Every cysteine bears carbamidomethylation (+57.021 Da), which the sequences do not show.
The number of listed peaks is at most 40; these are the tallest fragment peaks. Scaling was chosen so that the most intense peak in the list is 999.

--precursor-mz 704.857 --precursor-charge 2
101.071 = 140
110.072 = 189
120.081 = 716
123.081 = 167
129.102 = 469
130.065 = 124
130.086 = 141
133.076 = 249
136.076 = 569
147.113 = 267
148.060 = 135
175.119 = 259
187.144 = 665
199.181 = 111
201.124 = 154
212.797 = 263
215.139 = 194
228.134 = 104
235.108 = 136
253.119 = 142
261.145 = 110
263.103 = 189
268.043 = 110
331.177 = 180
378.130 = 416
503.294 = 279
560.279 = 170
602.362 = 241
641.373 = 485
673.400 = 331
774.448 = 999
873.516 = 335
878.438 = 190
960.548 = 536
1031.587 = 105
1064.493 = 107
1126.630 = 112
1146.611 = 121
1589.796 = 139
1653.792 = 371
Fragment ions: 175.119 -> y1; 503.294 -> y4; 602.362 -> y5; 673.400 -> y6; 774.448 -> y7; 873.516 -> y8; 960.548 -> y9; 1031.587 -> y10; 1146.611 -> y11; 263.103 -> b2; 378.130 -> b3; 235.108 -> a2; 187.144 -> internal-TI-CO; 201.124 -> internal-VT; 215.139 -> internal-TI; 228.134 -> internal-IN; 120.081 -> F immonium
Best hit: FDDASVTAVTINR (99%)
Mods: none; Theoretical neutral mass: 1407.6994 Da; Explained intensity: 54%; Neutral mass: 1407.699 Da

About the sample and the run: The analysed material came from Nicotiana benthamiana. The sample: material: leaf; extract: streptavidin-enriched biotinylated proteins; treatment: biotin labelling; method: Q Exactive HF, top7; pooled peak list. Peptides were produced with trypsin as the protease. Note that fragments of known charge are reported as if singly charged.